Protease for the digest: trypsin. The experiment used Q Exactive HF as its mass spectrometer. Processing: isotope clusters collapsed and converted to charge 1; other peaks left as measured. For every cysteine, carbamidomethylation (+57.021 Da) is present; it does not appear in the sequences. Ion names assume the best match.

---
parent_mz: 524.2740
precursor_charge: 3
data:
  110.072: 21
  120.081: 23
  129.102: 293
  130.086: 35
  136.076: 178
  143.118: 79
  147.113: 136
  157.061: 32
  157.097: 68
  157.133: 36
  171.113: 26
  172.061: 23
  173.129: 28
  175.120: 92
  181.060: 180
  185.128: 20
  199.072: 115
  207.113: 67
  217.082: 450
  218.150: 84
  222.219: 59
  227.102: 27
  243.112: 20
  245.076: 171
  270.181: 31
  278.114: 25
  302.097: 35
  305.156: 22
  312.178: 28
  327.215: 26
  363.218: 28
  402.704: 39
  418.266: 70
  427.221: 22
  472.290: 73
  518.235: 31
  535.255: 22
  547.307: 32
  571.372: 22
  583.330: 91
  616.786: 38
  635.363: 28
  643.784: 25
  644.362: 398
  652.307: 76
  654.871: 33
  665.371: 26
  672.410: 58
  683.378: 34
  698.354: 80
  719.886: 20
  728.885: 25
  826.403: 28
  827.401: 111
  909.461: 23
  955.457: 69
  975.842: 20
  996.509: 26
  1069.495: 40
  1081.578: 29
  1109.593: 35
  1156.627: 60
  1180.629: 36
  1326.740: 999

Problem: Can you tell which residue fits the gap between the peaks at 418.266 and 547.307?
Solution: Here the gap is 129.041, a match for glutamate (E) with its residue mass of 129.043.

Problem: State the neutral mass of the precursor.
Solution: 1569.800 Da. Working: subtract the proton mass 1.00728 from the m/z, then multiply by 3.

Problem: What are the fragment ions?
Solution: y13 (1326.740), a2 (217.082), y6 (644.362), y1-H2O (129.102), b2 (245.076), y1 (147.113), y2 (218.150), internal GI-CO (143.118), y4 (418.266), y11 (1156.627), internal LA-CO (157.133), y1-NH3 (130.086), b3 (302.097), y13-H2O++ (654.871), y5 (547.307), y12++ (635.363), b8 (826.403), internal PE (227.102), internal GIR (327.215), internal GI (171.113), internal PESL (427.221), internal LA (185.128), y14-NH3++ (719.886)

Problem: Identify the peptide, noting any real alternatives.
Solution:
* DEGIRPGTTPESLAK (prob. 0.99)

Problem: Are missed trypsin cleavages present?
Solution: It has none.

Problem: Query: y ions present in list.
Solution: y1, y2, y4, y5, y6, y11, y12 and y13.

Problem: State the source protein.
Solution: 3-ketoacyl-CoA thiolase (SMACR_07268, A0A8S8ZS70), residues 237 to 251.